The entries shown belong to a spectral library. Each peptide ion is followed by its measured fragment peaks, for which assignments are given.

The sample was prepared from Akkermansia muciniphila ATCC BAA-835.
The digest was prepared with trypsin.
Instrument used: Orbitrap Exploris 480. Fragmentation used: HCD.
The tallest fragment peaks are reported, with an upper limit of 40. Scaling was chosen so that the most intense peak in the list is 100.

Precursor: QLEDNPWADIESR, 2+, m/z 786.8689
```text
  {101.071, 9} "a1"
  {102.055, 9} "E immonium"
  {110.071, 10}
  {129.102, 31}
  {136.075, 34}
  {175.119, 13} "y1"
  {193.097, 51}
  {197.128, 17}
  {214.155, 22} "a2"
  {221.092, 16}
  {224.139, 7} "b2-H2O"
  {225.123, 9} "b2-NH3"
  {226.155, 9}
  {242.150, 10} "b2"
  {262.151, 13} "y2"
  {391.195, 9} "y3"
  {468.207, 12} "b4-H2O"
  {487.242, 18} "y8^2"
  {504.277, 19} "y4"
  {537.951, 8}
  {582.250, 9} "b5-H2O"
  {583.233, 9} "b5-NH3"
  {609.320, 7}
  {619.304, 23} "y5"
  {688.358, 19}
  {690.341, 37} "y6"
  {737.391, 7}
  {737.891, 21}
  {777.862, 46} "p-H2O^2"
  {806.422, 22}
  {876.423, 21} "y7"
  {887.954, 32}
  {937.489, 22}
  {973.473, 100} "y8"
  {982.511, 7}
  {1051.052, 15}
  {1087.518, 24} "y9"
  {1107.591, 8}
  {1202.547, 21} "y10"
  {1331.584, 28} "y11"
```
Est. probability: 0.99

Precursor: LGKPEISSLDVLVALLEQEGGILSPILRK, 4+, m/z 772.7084
```text
  {129.102, 17} "y1-H2O"
  {185.165, 7} "int VL-CO"
  {186.123, 13} "int GK"
  {213.160, 9} "int VL"
  {284.197, 11} "int LVA"
  {520.785, 49} "b10^2"
  {556.322, 14}
  {570.319, 25} "b11^2"
  {612.861, 7}
  {626.435, 26} "y5"
  {626.860, 17} "b12^2"
  {638.386, 14} "b6"
  {647.384, 12} "y12-NH3^2"
  {655.893, 18} "y12^2"
  {676.394, 7} "b13^2"
  {711.408, 17} "y13-H2O^2"
  {711.911, 17} "b14^2"
  {713.467, 32} "y6"
  {720.414, 48} "y13^2"
  {725.423, 7} "b7"
  {742.361, 9}
  {776.957, 68} "y14^2"
  {812.452, 11} "b8"
  {826.552, 30} "y7"
  {833.498, 55} "y15^2"
  {841.435, 7}
  {869.018, 100} "y16^2"
  {918.553, 79} "y17^2"
  {954.513, 7}
  {975.092, 34} "y18^2"
  {996.661, 7} "y9"
  {1040.562, 48} "b10"
  {1053.678, 30} "y10"
  {1082.148, 10} "y20^2"
  {1082.636, 12}
  {1139.631, 41} "b11"
  {1182.720, 19} "y11"
  {1252.713, 17} "b12"
  {1310.780, 12} "y12"
  {1439.819, 8} "y13"
```
Est. probability: 0.99